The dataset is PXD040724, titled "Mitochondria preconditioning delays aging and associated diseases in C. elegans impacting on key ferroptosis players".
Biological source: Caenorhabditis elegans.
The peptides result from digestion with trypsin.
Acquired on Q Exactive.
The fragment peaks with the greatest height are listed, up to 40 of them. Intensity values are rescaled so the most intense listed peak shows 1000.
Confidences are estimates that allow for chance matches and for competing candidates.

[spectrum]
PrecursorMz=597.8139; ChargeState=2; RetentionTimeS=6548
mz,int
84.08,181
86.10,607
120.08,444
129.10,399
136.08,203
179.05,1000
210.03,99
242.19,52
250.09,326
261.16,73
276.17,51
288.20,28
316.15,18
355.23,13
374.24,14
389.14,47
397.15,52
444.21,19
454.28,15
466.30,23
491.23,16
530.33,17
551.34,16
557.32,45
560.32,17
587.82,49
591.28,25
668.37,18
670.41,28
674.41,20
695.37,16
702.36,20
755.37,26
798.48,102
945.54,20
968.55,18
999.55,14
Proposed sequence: IKISDLQFAC(cam) (confident)
Elemental formula: C53H87N13O16S | Monoisotopic mass: 1193.6114 Da | Mass error: +1.5 ppm | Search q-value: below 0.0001 | Species: Caenorhabditis elegans | Measured neutral mass: 1193.613 Da | Residues whose order the peaks leave open: I1-K2, I3-D5
Assigned peaks: 179.05 is y1 +C(cam), 250.09 is y2 +A, 397.15 is y3 +F, 242.19 is b2 +IK, 557.32 is b5 +ISD, 670.41 is b6 +L, 798.48 is b7 +Q, 945.54 is b8 +F, 999.55 is b9-NH3, 316.15 is internal ISD, 444.21 is internal SDLQ, 84.08 is Imm-K-NH3, 86.10 is Imm-L/I, 120.08 is Imm-F